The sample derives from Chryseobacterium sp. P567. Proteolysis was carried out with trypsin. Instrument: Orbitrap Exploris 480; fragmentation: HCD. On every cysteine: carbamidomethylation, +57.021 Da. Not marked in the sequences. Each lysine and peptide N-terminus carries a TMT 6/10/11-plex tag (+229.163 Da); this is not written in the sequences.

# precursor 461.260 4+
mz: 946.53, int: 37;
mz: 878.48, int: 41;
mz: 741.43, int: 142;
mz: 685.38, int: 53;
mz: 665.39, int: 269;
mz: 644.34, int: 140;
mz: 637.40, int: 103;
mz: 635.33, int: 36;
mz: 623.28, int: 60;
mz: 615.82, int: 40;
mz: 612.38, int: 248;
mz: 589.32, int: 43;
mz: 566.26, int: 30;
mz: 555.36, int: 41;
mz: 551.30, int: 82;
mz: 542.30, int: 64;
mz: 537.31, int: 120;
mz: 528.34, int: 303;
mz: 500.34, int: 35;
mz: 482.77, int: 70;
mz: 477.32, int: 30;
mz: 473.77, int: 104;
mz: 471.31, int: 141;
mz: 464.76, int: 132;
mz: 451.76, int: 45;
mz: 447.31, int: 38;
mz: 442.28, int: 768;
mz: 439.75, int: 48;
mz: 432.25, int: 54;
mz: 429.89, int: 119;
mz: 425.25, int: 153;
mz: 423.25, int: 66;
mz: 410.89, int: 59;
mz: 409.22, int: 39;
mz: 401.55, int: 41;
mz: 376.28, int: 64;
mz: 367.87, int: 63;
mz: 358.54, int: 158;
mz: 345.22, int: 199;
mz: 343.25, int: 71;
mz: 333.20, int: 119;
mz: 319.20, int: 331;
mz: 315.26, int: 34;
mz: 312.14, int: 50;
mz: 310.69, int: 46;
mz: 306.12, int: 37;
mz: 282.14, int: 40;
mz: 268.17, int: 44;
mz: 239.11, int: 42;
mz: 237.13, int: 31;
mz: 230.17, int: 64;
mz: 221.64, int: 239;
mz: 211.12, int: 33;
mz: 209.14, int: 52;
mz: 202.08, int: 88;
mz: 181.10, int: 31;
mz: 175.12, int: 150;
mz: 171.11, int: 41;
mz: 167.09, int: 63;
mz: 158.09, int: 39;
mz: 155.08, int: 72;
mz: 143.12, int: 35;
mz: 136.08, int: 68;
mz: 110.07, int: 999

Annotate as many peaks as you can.
110.07 [immonium H] | 442.28 [y4+] | 528.34 [b3+] | 665.39 [b4+] | 612.38 [y6+] | 221.64 [y4++] | 345.22 [y3+] | 425.25 [y4-NH3+] | 175.12 [y1+] | 741.43 [y7+] | 471.31 [b2+] | 644.34 [b10++] | 429.89 [b10+++] | 333.20 [b4++] | 473.77 [b7-H2O++] | 637.40 [a4+] | 551.30 [b8++] | 155.08 [internal PG] | 343.25 [b1+] | 482.77 [b7++] | 423.25 [b6-H2O++] | 542.30 [b8-H2O++] | 230.17 [whole tag] | 367.87 [b8+++] | 623.28 [internal PTTHEG] | 410.89 [b9+++] | 432.25 [b6++] | 439.75 [y8++] | 268.17 [internal GLP] | 589.32 [y11++] | 239.11 [internal TH] | 171.11 [internal GL] | 878.48 [y8+] | 555.36 [y5+] | 615.82 [b9++] | 158.09 [y1-NH3+] | 946.53 [b7-H2O+] | 635.33 [b10-H2O++] | 143.12 [internal GL-CO] | 500.34 [a3+] | 315.26 [a1+] | 211.12 [internal TH-CO] | 566.26 [internal PTTHE]

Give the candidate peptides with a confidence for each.
1. LQGHPTTHEGLPGIR (prob. 99%)

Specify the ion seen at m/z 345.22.
m/z 345.22 is labelled y3+, which refers to the last 3 residues (GIR), charge 1+.